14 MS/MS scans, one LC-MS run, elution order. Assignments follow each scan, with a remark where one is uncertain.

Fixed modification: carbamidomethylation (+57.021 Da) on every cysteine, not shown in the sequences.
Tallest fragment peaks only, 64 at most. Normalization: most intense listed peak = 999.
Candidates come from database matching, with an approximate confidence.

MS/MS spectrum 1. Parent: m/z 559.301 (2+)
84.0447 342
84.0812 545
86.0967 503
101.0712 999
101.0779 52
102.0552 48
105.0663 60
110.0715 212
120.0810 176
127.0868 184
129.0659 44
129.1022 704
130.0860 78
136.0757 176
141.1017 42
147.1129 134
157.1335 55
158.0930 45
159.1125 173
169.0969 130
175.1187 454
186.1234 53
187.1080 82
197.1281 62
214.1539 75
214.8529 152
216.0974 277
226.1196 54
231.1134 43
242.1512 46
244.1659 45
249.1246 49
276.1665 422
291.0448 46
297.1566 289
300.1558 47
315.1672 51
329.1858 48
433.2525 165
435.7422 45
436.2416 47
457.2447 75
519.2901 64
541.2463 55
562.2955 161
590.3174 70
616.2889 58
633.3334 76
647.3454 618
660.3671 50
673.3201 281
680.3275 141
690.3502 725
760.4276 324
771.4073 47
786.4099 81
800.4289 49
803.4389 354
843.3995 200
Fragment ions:
101.0712,Q immonium
690.3502,y6
86.0967,L/I immonium
175.1187,y1
803.4389,y7
84.0447,E-H2O immonium
297.1566,b3-H2O
159.1125,a2
433.2525,y3
562.2955,y4
169.0969,b2-H2O
187.1080,b2
786.4099,y7-NH3
633.3334,y5
457.2447,y8-H2O++
315.1672,b3
102.0552,E immonium
242.1512,int. LGA
158.0930,y1-NH3
Shortlist:
- VSQLGAESK[Carbamyl]R (90%)
Calculated mass: 1116.5887 Da; Intensity explained: 45%

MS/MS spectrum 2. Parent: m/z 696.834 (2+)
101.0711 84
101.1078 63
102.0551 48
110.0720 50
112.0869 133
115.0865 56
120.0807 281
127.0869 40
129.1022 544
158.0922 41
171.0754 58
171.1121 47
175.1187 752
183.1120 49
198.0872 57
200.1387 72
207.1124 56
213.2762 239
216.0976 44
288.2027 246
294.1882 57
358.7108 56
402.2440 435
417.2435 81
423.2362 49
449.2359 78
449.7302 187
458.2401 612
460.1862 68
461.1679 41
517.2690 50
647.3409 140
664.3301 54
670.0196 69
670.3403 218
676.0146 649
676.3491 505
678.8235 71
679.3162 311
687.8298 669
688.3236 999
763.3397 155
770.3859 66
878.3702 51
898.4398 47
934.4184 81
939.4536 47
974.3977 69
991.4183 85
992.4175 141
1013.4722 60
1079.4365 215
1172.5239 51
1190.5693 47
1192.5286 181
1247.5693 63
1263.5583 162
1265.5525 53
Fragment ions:
175.1187,y1
687.8298,p-NH3++
288.2027,y2
1079.4365,y9
1192.5286,y10
1263.5583,y11
763.3397,y6
992.4175,y8
112.0869,R-NH3 immonium
417.2435,y3
200.1387,b2
974.3977,y8-H2O
101.1078,a1
878.3702,y7
183.1120,b2-NH3
102.0551,E immonium
158.0922,y1-NH3
Shortlist:
- KALSNDCADEIR with an M+1 precursor (99%)
Calculated mass: 1390.6511 Da; Intensity explained: 32%

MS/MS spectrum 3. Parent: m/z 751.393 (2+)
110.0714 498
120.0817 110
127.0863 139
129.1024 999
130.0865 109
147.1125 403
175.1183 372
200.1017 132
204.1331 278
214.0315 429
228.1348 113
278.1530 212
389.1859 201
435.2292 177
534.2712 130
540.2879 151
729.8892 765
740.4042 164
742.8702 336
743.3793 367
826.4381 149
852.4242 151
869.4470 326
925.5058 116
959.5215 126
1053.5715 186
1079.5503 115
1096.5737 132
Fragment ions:
129.1024,y1-H2O
147.1125,y1
869.4470,b7
278.1530,y2
389.1859,y3-NH3
435.2292,b7++
740.4042,b6
852.4242,b7-NH3
540.2879,b4
1096.5737,b9
534.2712,y4
1079.5503,b9-NH3
130.0865,y1-NH3
Shortlist:
- RK[Carbamyl]PDSIEVQQMK (80%)
- [Carbamyl]-RKPDSIEVQQMK (5%)
The peaks do not settle the modification site.

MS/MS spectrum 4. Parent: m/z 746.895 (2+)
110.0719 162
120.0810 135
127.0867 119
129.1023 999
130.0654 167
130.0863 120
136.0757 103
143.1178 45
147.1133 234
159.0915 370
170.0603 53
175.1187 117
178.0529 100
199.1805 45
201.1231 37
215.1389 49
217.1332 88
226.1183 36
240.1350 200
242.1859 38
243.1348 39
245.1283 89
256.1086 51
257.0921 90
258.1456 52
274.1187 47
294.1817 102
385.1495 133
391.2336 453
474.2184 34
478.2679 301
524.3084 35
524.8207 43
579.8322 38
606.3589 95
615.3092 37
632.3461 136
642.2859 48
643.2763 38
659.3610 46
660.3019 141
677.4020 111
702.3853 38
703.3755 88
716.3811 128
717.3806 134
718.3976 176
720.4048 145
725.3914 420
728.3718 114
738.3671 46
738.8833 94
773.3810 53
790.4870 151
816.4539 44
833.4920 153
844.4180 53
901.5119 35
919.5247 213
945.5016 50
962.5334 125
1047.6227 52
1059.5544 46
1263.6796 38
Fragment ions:
129.1023,y1-H2O
391.2336,y3
159.0915,W immonium
478.2679,y4
147.1133,y1
833.4920,y7
720.4048,y6
660.3019,b5
632.3461,y5-NH3
120.0810,F immonium
385.1495,b3-H2O
962.5334,y8
130.0863,y1-NH3
294.1817,y2
703.3755,y6-NH3
844.4180,b7
773.3810,b6
256.1086,b2-H2O
945.5016,y8-NH3
642.2859,b5-H2O
274.1187,b2
816.4539,y7-NH3
643.2763,b5-NH3
702.3853,y6-H2O
474.2184,int. SEKE
Shortlist:
- WSEKEIAK[Carbamyl]SPFK (90%)
Calculated mass: 1491.7722 Da; Intensity explained: 53%

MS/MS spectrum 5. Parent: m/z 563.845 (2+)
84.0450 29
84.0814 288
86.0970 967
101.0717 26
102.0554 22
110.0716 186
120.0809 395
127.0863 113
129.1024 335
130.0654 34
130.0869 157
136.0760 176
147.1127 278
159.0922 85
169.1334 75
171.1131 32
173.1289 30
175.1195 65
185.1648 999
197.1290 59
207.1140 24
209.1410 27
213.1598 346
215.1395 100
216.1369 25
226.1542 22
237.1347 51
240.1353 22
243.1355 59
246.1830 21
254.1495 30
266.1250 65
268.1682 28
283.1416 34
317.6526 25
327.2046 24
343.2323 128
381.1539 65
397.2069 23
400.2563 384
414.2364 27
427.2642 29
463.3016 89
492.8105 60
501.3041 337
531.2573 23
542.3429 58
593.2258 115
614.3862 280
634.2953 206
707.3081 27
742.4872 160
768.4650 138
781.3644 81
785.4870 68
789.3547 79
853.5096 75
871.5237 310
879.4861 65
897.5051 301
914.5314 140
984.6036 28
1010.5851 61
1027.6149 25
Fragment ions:
185.1648,a2
86.0970,L/I immonium
400.2563,y4
213.1598,b2
501.3041,y5
129.1024,y1-H2O
897.5051,y8-NH3
84.0814,K-NH3 immonium
614.3862,y6
147.1127,y1
130.0869,y1-NH3
914.5314,y8
768.4650,y7-NH3
343.2323,y3
215.1395,int. LT
169.1334,int. PV-CO
785.4870,y7
1010.5851,y9-NH3
243.1355,int. LE
197.1290,int. PV
254.1495,int. GPV
84.0450,E-H2O immonium
414.2364,int. LEK[Carbamyl]
1027.6149,y9
102.0554,E immonium
246.1830,y2
Shortlist:
- VLEK[Carbamyl]LTGPVK (90%)
Calculated mass: 1125.6758 Da; Intensity explained: 65%

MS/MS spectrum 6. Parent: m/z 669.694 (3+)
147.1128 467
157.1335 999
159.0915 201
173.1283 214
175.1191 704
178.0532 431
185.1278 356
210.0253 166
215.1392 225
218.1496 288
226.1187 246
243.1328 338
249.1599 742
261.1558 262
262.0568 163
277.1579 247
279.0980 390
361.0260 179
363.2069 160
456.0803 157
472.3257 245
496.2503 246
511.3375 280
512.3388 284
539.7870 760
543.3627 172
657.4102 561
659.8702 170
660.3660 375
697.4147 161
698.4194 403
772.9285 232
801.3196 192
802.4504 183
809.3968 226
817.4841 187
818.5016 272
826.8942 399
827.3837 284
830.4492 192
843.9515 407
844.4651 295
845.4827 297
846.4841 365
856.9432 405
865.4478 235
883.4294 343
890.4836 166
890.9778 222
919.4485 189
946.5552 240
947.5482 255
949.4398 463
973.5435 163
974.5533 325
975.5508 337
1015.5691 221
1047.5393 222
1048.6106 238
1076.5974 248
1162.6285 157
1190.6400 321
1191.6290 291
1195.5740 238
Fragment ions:
157.1335,a2
147.1128,y1
185.1278,b2
218.1496,y2
772.9285,y14++
1015.5691,y9
830.4492,y15++
802.4504,y7
Shortlist:
- ALYDASTVK[Carbamyl]GRPTCILAK (35%)

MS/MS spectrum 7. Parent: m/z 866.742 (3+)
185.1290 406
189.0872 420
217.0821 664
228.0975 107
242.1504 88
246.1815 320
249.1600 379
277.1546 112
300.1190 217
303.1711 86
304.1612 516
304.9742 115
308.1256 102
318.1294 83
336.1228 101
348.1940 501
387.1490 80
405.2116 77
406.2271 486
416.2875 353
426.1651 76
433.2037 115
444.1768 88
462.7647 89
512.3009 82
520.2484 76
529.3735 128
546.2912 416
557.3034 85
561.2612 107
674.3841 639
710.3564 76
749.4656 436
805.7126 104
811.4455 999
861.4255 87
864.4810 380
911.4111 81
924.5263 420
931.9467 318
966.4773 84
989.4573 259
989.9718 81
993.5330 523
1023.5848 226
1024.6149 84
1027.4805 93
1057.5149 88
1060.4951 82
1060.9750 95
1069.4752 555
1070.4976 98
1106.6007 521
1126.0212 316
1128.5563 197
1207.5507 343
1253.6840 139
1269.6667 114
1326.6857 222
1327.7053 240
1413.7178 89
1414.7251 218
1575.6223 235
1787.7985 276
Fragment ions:
811.4455,y6
674.3841,y5
1069.4752,y18++
304.1612,y2
348.1940,b3
406.2271,y6++
924.5263,y7
546.2912,y4
185.1290,b2
249.1600,int. IY-CO
1207.5507,y20++
931.9467,y16++
1126.0212,y19++
1787.7985,b16
989.4573,y17++
1575.6223,b14
1023.5848,y8
1253.6840,y10
433.2037,y3
277.1546,int. IY
1060.9750,y18-NH3++
462.7647,y7++
512.3009,y8++
Shortlist:
- AIYICDGSQDEATEVIHKLEER and a sodium ion in place of a proton (+21.982 Da), position not fixed by the fragments (90%)

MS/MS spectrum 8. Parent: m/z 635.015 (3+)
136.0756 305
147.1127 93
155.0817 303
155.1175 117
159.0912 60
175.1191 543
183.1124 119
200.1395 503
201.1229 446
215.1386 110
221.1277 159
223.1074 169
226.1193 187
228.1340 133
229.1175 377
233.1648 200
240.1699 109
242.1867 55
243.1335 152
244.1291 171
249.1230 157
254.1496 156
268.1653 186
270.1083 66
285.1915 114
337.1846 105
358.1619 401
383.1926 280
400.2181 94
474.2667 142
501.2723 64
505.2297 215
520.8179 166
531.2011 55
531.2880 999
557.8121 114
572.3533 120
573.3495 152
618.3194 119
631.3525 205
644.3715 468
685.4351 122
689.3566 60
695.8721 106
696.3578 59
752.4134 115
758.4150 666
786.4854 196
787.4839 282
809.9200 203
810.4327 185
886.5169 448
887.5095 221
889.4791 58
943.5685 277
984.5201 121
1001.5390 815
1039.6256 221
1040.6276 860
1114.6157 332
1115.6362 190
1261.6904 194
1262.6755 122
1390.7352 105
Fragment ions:
531.2880,y5
1001.5390,y9
758.4150,y7
175.1191,y1
200.1395,int. NI-CO
644.3715,y6
886.5169,y8
201.1229,int. DL-CO
358.1619,int. DLE
229.1175,int. DL
1114.6157,y10
383.1926,b3-NH3
505.2297,int. DLEF
631.3525,y11++
809.9200,y14++
1261.6904,y11
268.1653,b2-NH3
244.1291,int. DK
243.1335,int. LE
474.2667,y4
228.1340,int. NI
984.5201,y9-NH3
752.4134,y13++
285.1915,b2
557.8121,y10++
215.1386,int. LE-CO
695.8721,y12++
1390.7352,y12
400.2181,b3
501.2723,y9++
Shortlist:
- LK[Carbamyl]DLEFIDKNIGGLER (85%)
Calculated mass: 1902.0211 Da; Intensity explained: 60%

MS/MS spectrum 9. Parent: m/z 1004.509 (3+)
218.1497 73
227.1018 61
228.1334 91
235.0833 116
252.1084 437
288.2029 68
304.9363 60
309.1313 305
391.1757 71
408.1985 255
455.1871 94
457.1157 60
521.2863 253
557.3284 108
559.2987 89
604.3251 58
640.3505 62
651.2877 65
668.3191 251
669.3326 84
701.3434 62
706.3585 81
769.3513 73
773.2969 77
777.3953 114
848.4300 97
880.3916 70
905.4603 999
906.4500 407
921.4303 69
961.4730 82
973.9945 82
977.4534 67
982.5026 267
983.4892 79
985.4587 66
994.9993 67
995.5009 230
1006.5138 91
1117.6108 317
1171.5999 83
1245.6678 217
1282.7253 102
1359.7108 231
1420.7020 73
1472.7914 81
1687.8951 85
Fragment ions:
905.4603,y10
252.1084,b2
1117.6108,y12
309.1313,b3
982.5026,p-CH4SO+++
408.1985,b4
521.2863,b5
668.3191,b6
1359.7108,y14
1245.6678,y13
235.0833,b2-NH3
777.3953,y8
848.4300,y9
228.1334,int. LN
559.2987,y6
1687.8951,y17
1171.5999,y23++
706.3585,y7
1472.7914,y15
769.3513,b14++
391.1757,b4-NH3
880.3916,b8
651.2877,b6-NH3
Shortlist:
- NHGVIM[Oxidation]PDANKENTLNQLVGAAFGAAGQR with an M+2 precursor (99%)
Calculated mass: 3008.4887 Da; Intensity explained: 67%

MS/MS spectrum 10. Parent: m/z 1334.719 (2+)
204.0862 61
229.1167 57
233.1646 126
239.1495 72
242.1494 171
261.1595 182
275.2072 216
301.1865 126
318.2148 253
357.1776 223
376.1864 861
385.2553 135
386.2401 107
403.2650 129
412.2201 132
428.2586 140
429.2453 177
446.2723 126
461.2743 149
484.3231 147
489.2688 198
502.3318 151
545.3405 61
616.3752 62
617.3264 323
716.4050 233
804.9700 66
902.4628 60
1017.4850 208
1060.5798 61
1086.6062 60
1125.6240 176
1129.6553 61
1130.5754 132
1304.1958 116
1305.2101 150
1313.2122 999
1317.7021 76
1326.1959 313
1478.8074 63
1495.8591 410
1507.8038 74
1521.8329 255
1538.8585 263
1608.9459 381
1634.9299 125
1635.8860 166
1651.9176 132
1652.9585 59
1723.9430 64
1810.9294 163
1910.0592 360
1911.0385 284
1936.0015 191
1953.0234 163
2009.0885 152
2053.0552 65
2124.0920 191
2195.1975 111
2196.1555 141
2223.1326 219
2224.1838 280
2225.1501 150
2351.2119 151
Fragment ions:
376.1864,b3
617.3264,b5
1326.1959,p-NH3++
1538.8585,y13
1521.8329,y13-NH3
318.2148,y2
716.4050,b6
357.1776,int. DLQ
2223.1326,b20
1017.4850,b9
489.2688,b4
1936.0015,y17-NH3
2124.0920,b19
261.1595,b2
429.2453,y3-NH3
242.1494,int. LQ
1810.9294,b16
1953.0234,y17
2351.2119,b21
461.2743,a4
428.2586,y3-H2O
1130.5754,b10
446.2723,y3
233.1646,a2
301.1865,y2-NH3
1634.9299,y14-NH3
2053.0552,b18
616.3752,y5
545.3405,y4
902.4628,b8
229.1167,int. LD
Shortlist:
- FLDLQVGEDLPQAIRDELAVQK[Carbamyl]K (90%)
Calculated mass: 2667.4232 Da; Intensity explained: 51%

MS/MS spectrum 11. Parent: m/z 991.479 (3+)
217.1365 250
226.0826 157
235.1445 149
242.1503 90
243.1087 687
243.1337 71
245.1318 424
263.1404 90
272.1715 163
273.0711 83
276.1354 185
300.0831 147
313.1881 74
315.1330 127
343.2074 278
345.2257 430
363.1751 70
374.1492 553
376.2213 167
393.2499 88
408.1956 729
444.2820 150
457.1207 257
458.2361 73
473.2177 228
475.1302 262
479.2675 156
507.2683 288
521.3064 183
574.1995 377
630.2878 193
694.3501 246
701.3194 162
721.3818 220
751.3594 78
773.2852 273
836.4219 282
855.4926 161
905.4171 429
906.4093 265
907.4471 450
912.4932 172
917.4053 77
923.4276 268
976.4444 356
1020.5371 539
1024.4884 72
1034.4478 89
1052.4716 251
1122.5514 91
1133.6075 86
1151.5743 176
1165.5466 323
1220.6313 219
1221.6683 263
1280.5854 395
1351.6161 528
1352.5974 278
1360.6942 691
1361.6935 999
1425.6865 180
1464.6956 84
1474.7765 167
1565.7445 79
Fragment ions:
243.1087,b2
374.1492,b3
1020.5371,y9
907.4471,y8
836.4219,y7
473.2177,b4
721.3818,y6
1220.6313,y11
521.3064,y4
376.2213,y3-NH3
226.0826,b2-NH3
393.2499,y3
1133.6075,y10
Shortlist:
- NQMVSTLQFQSN[Deamidated]DQQSILADAEQFVK with an M+2 precursor (35%)
- NQMVSTLQFQSNDQ[Deamidated]QSILADAEQFVK with an M+2 precursor (15%)
- NQMVSTLQ[Deamidated]FQSNDQQSILADAEQFVK with an M+2 precursor (15%)
- NQMVSTLQFQ[Deamidated]SNDQQSILADAEQFVK with an M+2 precursor (10%)

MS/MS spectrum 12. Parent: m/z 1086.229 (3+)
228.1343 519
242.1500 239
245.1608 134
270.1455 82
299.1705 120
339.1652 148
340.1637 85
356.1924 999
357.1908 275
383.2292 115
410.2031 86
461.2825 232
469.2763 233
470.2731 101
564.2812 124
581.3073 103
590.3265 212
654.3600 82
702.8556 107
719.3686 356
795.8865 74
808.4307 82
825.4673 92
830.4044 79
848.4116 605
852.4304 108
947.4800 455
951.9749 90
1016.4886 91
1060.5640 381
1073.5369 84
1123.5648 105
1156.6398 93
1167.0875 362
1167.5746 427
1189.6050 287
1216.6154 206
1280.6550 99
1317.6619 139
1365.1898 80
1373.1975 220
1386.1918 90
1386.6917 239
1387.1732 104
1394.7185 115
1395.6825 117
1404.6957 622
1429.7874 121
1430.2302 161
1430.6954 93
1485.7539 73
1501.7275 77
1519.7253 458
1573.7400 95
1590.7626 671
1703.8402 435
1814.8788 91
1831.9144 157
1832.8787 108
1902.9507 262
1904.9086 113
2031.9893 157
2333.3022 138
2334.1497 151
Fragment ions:
356.1924,b3
1590.7626,y14
1404.6957,y12
848.4116,y7
228.1343,b2
1519.7253,y13
947.4800,y8
1703.8402,y15
1060.5640,y9
1167.0875,y21++
719.3686,y6
1189.6050,y10
357.1908,int. GQK[Carbamyl]
1902.9507,y17
1386.6917,y12-H2O
242.1500,int. IQ
469.2763,b4
461.2825,y4
590.3265,y5
1216.6154,y22++
2031.9893,y18
1831.9144,y16
339.1652,b3-NH3
1317.6619,y11
299.1705,int. QLG
1394.7185,y25++
852.4304,y15++
702.8556,y12++
1123.5648,y20++
470.2731,int. LGQK[Carbamyl]
1573.7400,y14-NH3
825.4673,b7
1016.4886,y18++
1814.8788,y16-NH3
951.9749,y17++
1386.1918,y25-NH3++
654.3600,b6
808.4307,b7-NH3
830.4044,y7-H2O
1501.7275,y13-H2O
795.8865,y14++
Shortlist:
- NIQLGQK[Carbamyl]VSTLEAQLADSQELVEEETRGK (90%)
Calculated mass: 3255.6583 Da; Intensity explained: 78%

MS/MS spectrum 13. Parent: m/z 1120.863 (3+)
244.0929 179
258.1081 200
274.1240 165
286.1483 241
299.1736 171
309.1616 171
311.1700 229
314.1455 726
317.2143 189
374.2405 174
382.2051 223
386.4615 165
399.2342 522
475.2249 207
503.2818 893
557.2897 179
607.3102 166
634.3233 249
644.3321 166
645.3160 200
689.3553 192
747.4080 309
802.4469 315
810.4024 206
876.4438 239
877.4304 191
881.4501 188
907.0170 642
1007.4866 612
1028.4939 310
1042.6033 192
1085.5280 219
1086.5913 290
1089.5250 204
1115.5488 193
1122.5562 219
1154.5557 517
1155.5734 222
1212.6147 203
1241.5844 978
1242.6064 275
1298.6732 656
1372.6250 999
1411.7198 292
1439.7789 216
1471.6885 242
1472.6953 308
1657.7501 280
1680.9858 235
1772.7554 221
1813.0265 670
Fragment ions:
1372.6250,y12
1241.5844,y11
503.2818,y5
1007.4866,y9
1154.5557,y10
1028.4939,b10
747.4080,y7
1472.6953,y13 iso1
1657.7501,y15
634.3233,y6
1471.6885,y13
876.4438,y8
1772.7554,y16
810.4024,b8-H2O
645.3160,b12++
258.1081,int. GEA
317.2143,y3
881.4501,b9-H2O
557.2897,b5
244.0929,int. EN
644.3321,b6
Shortlist:
- EAVKESPSAENFLGQDGEVMSFMELMGEAVK with an M+1 precursor (95%)
Calculated mass: 3358.5407 Da; Intensity explained: 47%

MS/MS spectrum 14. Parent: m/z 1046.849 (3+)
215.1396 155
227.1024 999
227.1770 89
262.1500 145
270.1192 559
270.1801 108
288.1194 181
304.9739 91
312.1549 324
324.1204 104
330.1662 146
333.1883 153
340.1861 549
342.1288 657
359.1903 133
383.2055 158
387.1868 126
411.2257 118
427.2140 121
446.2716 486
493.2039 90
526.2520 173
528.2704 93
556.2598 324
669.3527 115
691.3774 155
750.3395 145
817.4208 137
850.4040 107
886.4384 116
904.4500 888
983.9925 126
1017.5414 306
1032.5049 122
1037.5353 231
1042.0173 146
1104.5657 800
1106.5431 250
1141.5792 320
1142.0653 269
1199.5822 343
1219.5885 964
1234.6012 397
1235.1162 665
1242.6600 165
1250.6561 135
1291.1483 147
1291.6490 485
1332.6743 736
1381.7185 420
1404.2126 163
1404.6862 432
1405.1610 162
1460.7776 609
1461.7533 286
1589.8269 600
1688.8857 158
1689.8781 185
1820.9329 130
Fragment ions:
227.1024,int. PE
1219.5885,y11
904.4500,y8
1104.5657,y10
1332.6743,y12
342.1288,int. DPE
1460.7776,y13
1589.8269,y14
340.1861,int. PEI
446.2716,y4
1291.6490,y23++ iso1
1234.6012,y22++
312.1549,b3-H2O
556.2598,b5
1141.5792,y20++
1017.5414,y9
1037.5353,b10-H2O
1689.8781,y15 iso1
526.2520,int. PEIAD
1404.2126,y25++
1688.8857,y15
215.1396,b2
333.1883,y3
1291.1483,y23++
330.1662,b3
262.1500,y2
817.4208,y7
387.1868,int. IADS
983.9925,y17++
1032.5049,y18-H2O++
427.2140,b4
411.2257,int. PEIA
886.4384,y8-H2O
669.3527,b6
324.1204,int. DPE-H2O
528.2704,a5
Shortlist:
- LTDPEIADSIDFMVEKLDSLSQQDLASR with an M+2 precursor (99%)
Calculated mass: 3135.5282 Da; Intensity explained: 70%

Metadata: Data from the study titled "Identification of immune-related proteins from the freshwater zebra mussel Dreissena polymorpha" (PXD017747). The sample was sourced from Dreissena polymorpha. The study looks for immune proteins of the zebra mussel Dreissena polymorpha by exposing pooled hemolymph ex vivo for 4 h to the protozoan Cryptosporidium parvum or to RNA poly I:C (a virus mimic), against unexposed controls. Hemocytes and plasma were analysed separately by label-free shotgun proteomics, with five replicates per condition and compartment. Enzyme: trypsin. MS instrument: Q Exactive HF.